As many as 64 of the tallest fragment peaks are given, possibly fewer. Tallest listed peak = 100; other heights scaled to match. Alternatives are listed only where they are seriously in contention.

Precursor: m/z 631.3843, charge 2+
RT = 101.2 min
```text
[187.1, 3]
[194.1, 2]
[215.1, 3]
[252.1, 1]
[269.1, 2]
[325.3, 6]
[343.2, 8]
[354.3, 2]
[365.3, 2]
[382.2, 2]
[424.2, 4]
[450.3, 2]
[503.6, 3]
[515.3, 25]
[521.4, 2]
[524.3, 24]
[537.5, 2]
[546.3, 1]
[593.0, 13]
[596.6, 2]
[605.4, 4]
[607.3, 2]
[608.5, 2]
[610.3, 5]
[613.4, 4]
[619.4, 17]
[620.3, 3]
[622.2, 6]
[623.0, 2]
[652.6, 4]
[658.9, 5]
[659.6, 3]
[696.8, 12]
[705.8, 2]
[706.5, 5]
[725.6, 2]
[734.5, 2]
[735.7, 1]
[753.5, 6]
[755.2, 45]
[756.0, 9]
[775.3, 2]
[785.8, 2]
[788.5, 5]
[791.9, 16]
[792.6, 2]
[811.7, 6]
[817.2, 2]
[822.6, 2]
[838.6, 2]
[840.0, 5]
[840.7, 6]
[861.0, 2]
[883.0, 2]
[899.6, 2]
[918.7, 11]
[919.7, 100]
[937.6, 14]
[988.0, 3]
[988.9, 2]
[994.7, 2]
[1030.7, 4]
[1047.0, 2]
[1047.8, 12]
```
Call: TLQPGLDLVGK(+8)I (confidence 0.99)
Molecular formula: C51[13C]6H100N12[15N]2O17
Monoisotopic mass: 1260.7533 Da
Mass error: +0.6 ppm
Matched intensity: 47%
Bonds covered: 7 of 11
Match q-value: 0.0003
Protein match: Alkyl hydroperoxide reductase C (ahpC, P0A0B5)
Species: Staphylococcus aureus
Order taken from the database: T1-L2, G5-L6, D7-L8, K11-I12
Identified fragments:
187.1  a2
215.1  b2
343.2  b3
424.2  y4
515.3  y10-H2O++
524.3  y10++
610.3  b6
652.6  y6
822.6  y8
838.6  b8
919.7  y9
937.6  b9
994.7  b10
1030.7  y10-NH3
1047.8  y10

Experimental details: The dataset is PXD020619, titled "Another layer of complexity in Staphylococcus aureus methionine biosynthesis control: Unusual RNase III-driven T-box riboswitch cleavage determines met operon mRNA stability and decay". The material is from Staphylococcus aureus subsp. aureus str. Newman. Digestion: trypsin. Ion dissociation was performed by CID. MS2 resolution: low (0.5 m/z tolerance).